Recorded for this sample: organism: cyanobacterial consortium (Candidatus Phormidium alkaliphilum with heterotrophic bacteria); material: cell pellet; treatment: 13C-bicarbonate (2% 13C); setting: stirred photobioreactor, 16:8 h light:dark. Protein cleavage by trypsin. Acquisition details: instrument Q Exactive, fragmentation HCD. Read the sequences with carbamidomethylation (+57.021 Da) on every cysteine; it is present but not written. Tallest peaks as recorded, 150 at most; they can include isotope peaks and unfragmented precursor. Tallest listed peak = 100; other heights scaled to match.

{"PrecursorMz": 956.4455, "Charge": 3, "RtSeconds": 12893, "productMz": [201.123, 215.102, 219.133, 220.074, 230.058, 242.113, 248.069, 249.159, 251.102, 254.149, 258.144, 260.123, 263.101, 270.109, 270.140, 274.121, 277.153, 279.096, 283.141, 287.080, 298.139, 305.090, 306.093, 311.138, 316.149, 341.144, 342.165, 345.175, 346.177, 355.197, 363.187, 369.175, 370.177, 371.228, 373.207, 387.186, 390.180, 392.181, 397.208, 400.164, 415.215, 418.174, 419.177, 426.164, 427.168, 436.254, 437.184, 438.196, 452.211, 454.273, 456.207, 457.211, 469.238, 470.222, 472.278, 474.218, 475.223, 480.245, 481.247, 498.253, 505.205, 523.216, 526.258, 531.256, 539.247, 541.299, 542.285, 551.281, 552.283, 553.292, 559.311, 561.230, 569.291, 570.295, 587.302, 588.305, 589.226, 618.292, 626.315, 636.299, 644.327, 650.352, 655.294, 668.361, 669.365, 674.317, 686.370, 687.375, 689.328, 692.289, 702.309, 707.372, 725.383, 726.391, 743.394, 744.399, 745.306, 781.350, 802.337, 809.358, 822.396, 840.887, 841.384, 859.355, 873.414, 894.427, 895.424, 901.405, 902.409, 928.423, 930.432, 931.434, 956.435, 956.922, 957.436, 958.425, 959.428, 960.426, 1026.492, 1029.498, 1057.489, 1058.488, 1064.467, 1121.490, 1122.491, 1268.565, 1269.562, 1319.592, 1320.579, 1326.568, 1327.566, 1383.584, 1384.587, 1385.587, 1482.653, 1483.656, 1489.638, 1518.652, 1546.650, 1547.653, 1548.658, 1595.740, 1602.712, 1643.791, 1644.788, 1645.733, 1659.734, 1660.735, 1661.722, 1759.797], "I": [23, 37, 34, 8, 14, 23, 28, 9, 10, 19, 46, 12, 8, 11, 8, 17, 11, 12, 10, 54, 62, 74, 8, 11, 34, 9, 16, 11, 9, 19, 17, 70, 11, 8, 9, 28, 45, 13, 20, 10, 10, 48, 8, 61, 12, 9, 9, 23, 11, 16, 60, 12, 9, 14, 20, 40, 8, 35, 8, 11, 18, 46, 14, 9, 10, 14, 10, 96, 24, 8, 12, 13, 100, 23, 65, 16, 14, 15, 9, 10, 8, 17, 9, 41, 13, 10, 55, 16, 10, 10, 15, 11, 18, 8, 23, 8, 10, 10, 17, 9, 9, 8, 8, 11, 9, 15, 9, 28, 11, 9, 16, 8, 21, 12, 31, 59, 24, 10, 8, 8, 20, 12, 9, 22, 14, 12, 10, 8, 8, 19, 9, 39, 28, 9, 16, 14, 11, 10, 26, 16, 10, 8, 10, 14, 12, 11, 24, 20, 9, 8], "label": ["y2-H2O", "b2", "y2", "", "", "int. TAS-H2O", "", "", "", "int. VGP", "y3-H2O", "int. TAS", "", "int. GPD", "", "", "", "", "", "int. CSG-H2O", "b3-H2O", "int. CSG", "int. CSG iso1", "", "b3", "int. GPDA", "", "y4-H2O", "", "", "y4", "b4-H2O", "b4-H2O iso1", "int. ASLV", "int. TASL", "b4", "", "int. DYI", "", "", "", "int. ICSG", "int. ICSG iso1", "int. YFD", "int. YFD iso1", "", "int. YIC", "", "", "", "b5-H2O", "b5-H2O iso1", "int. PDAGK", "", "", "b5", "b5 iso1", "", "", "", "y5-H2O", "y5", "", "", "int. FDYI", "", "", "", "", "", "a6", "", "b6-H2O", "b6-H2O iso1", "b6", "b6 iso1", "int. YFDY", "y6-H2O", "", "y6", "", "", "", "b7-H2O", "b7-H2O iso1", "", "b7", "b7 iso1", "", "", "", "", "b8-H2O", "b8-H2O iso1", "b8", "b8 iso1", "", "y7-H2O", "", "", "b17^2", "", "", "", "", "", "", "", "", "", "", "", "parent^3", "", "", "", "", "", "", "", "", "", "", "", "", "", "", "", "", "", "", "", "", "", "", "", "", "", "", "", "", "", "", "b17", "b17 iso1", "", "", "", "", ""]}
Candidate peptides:
- DVTASLVGPDAGKEM(ox)GVYFDYICSGLS [0.90]
Theoretical neutral mass: 2866.3041 Da
Intensity explained: 50%
Bonds covered: 12 of 26
Order taken from the database: D1-V2, P9-V17, Y18-Y21, S24-G25, L26-S27